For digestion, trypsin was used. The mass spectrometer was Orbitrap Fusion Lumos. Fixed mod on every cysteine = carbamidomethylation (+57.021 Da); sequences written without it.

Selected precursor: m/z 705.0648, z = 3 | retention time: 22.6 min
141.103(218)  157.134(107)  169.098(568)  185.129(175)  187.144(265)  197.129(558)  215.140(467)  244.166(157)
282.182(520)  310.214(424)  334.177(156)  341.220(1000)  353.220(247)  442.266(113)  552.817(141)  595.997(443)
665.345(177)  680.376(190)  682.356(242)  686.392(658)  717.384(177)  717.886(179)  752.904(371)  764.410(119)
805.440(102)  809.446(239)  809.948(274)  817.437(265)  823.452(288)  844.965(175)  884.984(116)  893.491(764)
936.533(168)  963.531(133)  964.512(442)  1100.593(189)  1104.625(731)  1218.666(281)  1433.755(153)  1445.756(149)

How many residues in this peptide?
20 amino acid residues.

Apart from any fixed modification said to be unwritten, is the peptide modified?
Nope.

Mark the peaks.
141.103 = int(PA-28); 157.134 = int(AL-28); 169.098 = int(PA); 185.129 = int(AL); 187.144 = a2; 197.129 = b2-18; 215.140 = b2; 244.166 = y2; 282.182 = int(IPA); 310.214 = b3-18; 341.220 = y3; 353.220 = int(PALA); 442.266 = y4; 552.817 = y10^2; 595.997 = y17^3; 686.392 = y6; 717.384 = y13^2; 717.886 = y13^2 iso1; 752.904 = y14^2; 805.440 = y7-18; 809.446 = y15^2; 809.948 = y15^2 iso1; 823.452 = y7; 844.965 = y16^2; 884.984 = y17-17^2; 893.491 = y17^2; 936.533 = y8; 1104.625 = y10; 1218.666 = y11; 1433.755 = y13

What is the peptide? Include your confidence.
ITIPALASQNPAIHPFTPPK
Confidence in the match: 0.99